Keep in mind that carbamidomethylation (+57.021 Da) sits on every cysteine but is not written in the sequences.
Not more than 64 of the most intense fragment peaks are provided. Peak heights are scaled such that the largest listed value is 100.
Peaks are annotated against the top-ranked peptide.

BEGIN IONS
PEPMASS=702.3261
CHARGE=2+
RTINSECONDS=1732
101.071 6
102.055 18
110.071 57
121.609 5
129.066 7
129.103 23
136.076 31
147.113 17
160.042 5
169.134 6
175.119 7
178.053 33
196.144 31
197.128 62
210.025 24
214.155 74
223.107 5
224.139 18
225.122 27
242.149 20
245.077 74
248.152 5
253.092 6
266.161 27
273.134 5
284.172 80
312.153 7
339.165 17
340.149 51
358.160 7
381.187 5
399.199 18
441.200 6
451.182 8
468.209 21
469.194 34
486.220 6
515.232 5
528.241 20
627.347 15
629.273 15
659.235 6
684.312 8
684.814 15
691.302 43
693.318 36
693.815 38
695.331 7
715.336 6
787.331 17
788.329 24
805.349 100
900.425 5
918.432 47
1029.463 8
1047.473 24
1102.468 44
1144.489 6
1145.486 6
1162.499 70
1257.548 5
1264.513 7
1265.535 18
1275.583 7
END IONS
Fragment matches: 147.113 [y1] | 284.172 [y2] | 399.199 [y3] | 528.241 [y4] | 691.302 [y5] | 805.349 [y6] | 918.432 [y7] | 1047.473 [y8] | 1162.499 [y9] | 1275.583 [y10] | 242.149 [b2] | 486.220 [b4] | 1257.548 [b10] | 629.273 [b10 2+] | 129.103 [y1-H2O] | 266.161 [y2-H2O] | 381.187 [y3-H2O] | 787.331 [y6-H2O] | 788.329 [y6-NH3] | 900.425 [y7-H2O] | 1029.463 [y8-H2O] | 515.232 [y8-H2O 2+] | 1144.489 [y9-H2O] | 224.139 [b2-H2O] | 225.122 [b2-NH3] | 339.165 [b3-H2O] | 340.149 [b3-NH3] | 468.209 [b4-H2O] | 469.194 [b4-NH3] | 695.331 [b6-H2O] | 1102.468 [b9-H2O] | 101.071 [a1] | 214.155 [a2] | 693.318 [precursor-H2O 2+] | 693.815 [precursor-NH3 2+] | 245.077 [int N[+0.9840]E] | 253.092 [int DH] | 358.160 [int LN[+0.9840]E] | 102.055 [imm(E)] | 110.071 [imm(H)] | 136.076 [imm(Y)] | 1145.486 [y9-H2O isotope]
Proposed peptide: QLN[+0.9840]EINYEDHK
Match confidence: 99%
Mods: deamidation on N3
Precursor error: +0.8 ppm
Bond coverage: 10 of 10
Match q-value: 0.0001
From protein: Complement factor B (CFB, P00751)
Organism: Homo sapiens
Observed mass: 1402.638 Da
Order not shown by the fragments: none

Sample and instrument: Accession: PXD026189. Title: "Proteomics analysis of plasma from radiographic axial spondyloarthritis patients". In terms of species, the sample is from Homo sapiens. Recorded for this sample: material: depleted plasma; time: baseline; treatment: none (pre-treatment); clinical group: axial spondyloarthritis, responder. The peptides result from digestion with trypsin. Instrument for these spectra: Q Exactive HF.